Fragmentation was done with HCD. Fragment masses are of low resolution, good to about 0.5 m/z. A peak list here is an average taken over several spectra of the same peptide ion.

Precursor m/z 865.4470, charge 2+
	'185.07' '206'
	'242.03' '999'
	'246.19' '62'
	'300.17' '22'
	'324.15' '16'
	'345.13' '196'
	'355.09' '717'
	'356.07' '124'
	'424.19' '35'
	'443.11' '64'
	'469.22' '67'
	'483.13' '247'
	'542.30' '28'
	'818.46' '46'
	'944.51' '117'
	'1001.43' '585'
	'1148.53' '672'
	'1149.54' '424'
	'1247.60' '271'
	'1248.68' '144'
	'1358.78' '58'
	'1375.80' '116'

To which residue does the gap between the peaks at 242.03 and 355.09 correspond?
A gap of 113.06 fits leucine or isoleucine (L/I), residue mass 113.08.

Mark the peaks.
185.07: b2
242.03: b3
246.19: y2
345.13: y3
355.09: b4
356.07: b4 iso1
443.11: y4-NH3
483.13: b5
944.51: y9
1001.43: y10
1148.53: y11
1149.54: y11 iso1
1247.60: y12
1248.68: y12 iso1
1358.78: y13-NH3
1375.80: y13

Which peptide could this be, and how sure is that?
[+42.0106]-AAGLQVFGQPASTDVAR
Confidence: firm, 99%
Next best: nothing close

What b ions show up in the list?
b2, b3, b4 and b5.

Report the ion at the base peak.
m/z 242.03: b3, the first 3 residues (AAG), charge 1+.

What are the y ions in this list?
y2, y3, y9, y10, y11, y12 and y13.

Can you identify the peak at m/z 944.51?
m/z 944.51: y9, the last 9 residues (QPASTDVAR), charge 1+.